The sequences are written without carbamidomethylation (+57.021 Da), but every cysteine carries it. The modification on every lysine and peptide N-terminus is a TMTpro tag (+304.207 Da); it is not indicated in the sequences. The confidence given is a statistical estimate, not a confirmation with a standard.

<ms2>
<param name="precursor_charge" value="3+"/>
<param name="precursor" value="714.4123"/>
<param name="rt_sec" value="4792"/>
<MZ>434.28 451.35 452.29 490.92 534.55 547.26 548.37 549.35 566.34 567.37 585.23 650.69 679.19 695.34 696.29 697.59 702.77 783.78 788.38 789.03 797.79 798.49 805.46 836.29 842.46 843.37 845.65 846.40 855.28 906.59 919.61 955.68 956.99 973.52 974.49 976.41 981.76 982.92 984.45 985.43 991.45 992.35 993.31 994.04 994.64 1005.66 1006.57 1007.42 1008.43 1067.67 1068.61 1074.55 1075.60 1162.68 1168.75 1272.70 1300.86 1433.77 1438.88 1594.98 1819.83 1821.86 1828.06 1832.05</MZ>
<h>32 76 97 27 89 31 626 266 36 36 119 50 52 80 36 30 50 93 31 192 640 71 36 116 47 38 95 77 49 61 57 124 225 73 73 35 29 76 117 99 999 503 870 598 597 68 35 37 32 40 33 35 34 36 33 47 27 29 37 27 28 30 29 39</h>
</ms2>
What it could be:
1. FNEFMTSKPK [confident, 99%]
Formula: C80[13C]21H160N16[15N]6O25S; Monoisotopic mass: 2140.2172 Da; Precursor error: -1.0 ppm; Backbone bonds with an ion: 9 of 9; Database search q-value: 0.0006; From protein: Formin-binding protein 1 (FNBP1, Q96RU3); Protein positions: 371-380; Taxon: Homo sapiens
Peaks accounted for:
451.35: y1
452.29: b1
490.92: y3++
534.55: y4++
548.37: y2
566.34: b2
585.23: y5++
650.69: y6++
695.34: b3
696.29: b3 isotope
797.79: b8++
842.46: b4
845.65: y9++
973.52: b5
1067.67: y4
1068.61: y4 isotope
1074.55: b6
1168.75: y5

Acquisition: Species of origin: Homo sapiens. The sample: strain: HEK293T; material: cell lysate, soluble fraction after heating; treatment: thermal gradient 42-62 °C (PISA); fraction: 3. Protease: trypsin. Instrument used: Orbitrap Eclipse. Fragmentation used: CID. Low-resolution MS/MS; allow 0.5 m/z on fragment masses.